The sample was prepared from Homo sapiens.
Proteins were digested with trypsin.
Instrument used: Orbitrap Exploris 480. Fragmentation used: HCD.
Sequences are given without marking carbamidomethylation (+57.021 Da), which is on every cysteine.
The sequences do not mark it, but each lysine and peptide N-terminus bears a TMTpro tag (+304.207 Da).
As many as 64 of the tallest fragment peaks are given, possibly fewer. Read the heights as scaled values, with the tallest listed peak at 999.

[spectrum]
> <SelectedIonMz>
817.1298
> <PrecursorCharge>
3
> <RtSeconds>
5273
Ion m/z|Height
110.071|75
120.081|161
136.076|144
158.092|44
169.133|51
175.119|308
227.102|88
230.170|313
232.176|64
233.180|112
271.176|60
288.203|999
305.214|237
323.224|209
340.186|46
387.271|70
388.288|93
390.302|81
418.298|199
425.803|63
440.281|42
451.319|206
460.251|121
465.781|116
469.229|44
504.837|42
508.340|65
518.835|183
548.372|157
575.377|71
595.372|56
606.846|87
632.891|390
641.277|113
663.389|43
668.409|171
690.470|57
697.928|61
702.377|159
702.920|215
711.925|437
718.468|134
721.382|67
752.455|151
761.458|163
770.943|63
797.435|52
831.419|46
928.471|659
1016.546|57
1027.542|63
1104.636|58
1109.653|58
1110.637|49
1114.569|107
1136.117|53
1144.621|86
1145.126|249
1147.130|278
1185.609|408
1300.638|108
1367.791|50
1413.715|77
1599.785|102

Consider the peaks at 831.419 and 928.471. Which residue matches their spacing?
The peaks are 97.052 apart, matching proline (P) with residue mass 97.053.

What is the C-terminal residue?
Arginine, written R.

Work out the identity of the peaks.
175.119 -> y1 +R | 288.203 -> y2 +L | 460.251 -> y4 +GD | 702.377 -> y6 +LE | 831.419 -> y7 +E | 928.471 -> y8 +P | 1027.542 -> y9 +V | 1114.569 -> y10 +S | 1185.609 -> y11 +A | 1300.638 -> y12 +D | 1413.715 -> y13 +I | 1599.785 -> y15 +GE | 1016.546 -> y16^2 +K | 418.298 -> b1 +L | 425.803 -> b2^2 +K | 518.835 -> b4^2 +GE | 575.377 -> b5^2 +I | 632.891 -> b6^2 +D | 668.409 -> b7^2 +A | 711.925 -> b8^2 +S | 761.458 -> b9^2 +V | 158.092 -> y1-17 | 271.176 -> y2-17 | 702.920 -> b8-18^2 | 752.455 -> b9-18^2 | 390.302 -> a1 | 227.102 -> int(PE) | 340.186 -> int(PEL) | 469.229 -> int(PELE) | 641.277 -> int(PELEGD) | 305.214 -> cleaved tag

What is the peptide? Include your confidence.
LKGEIDASVPELEGDLR (very high, 99%)

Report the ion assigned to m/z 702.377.
The m/z 702.377 peak is y6, meaning the last 6 residues (LEGDLR), charge 1+.

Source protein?
Neuroblast differentiation-associated protein AHNAK (AHNAK, Q09666), residues 1795 to 1811.

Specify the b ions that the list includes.
b1, b2, b4, b5, b6, b7, b8 and b9.

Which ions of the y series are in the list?
y1, y2, y4, y6, y7, y8, y9, y10, y11, y12, y13, y15 and y16.